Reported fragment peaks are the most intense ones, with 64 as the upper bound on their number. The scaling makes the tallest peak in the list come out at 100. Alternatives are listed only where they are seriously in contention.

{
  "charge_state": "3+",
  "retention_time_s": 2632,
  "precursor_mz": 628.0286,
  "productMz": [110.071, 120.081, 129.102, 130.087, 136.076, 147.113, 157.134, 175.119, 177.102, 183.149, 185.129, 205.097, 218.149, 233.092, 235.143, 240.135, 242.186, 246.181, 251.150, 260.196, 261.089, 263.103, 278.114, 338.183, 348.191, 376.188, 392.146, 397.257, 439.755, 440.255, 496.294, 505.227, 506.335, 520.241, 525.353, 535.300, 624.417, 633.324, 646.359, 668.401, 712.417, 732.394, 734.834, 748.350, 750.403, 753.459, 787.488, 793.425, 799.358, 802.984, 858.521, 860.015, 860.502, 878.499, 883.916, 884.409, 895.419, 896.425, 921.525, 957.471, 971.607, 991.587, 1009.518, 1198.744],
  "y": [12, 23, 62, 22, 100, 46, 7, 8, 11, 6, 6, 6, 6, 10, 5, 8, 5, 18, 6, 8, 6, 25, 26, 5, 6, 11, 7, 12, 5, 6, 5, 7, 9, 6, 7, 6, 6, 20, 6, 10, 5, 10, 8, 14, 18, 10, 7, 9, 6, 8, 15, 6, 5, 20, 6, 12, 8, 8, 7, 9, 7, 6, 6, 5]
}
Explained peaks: y1 +K at 147.113, y2 +L at 260.196, y3 +H at 397.257, y4 +K at 525.353, y5 +V at 624.417, y6 +Y at 787.488, y7 +A at 858.521, y8 +L at 971.607, y10 +NL at 1198.744, y11++ +H at 668.401, y13++ +GI at 753.459, y14++ +V at 802.984, y15++ +N at 860.015, b2 +YN at 278.114, y1-H2O at 129.102, y1-NH3 at 130.087, y2-H2O at 242.186, b2-NH3 at 261.089, int(LAY) at 348.191, immonium H at 110.071, immonium Y at 136.076
Ranked matches:
1) YNVGIHNLLAYVKHLK (99%)
Mods: none; Formula: C89H140N24O21; Monoisotopic mass: 1881.0625 Da; Precursor mass error: +0.8 ppm; Backbone bonds with an ion: 13 of 15; Measured neutral mass: 1881.064 Da; Order not shown by the fragments: G4-I5, N7-L8

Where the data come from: Sample details: run type: standard. Peptide fragmentation: HCD. Origin: chemical peptide synthesis.